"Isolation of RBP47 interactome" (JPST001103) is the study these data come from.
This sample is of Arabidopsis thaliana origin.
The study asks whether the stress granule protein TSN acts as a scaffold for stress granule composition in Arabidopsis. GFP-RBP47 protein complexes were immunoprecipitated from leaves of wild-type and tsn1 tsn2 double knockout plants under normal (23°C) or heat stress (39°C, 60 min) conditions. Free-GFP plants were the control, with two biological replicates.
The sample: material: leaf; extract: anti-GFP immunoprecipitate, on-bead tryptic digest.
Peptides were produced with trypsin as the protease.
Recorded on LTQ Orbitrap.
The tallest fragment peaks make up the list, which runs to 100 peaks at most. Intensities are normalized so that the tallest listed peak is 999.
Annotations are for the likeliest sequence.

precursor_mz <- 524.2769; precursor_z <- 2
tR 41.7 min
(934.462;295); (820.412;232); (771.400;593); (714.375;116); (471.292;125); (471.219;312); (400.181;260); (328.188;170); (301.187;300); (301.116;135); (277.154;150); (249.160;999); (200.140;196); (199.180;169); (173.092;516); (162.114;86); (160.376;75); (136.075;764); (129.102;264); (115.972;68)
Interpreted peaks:
136.08  Imm-Y
173.09  y(2)
200.14  internal AK
249.16  a(2)
277.15  b(2)
301.12  internal GDQ
301.19  y(3)
400.18  internal GDQV
471.29  y(5)
714.38  y(7)
771.40  y(8)
934.46  y(9)
Top hit: IYGDQVAKPG (prob. 0.99)
Modifications: none | Mass error: -0.4 ppm | Backbone bonds with an ion: 6 of 9 | Neutral mass: 1046.539 Da | Order not fixed by the main ion series: D4-Q5, V6-A7, P9-G10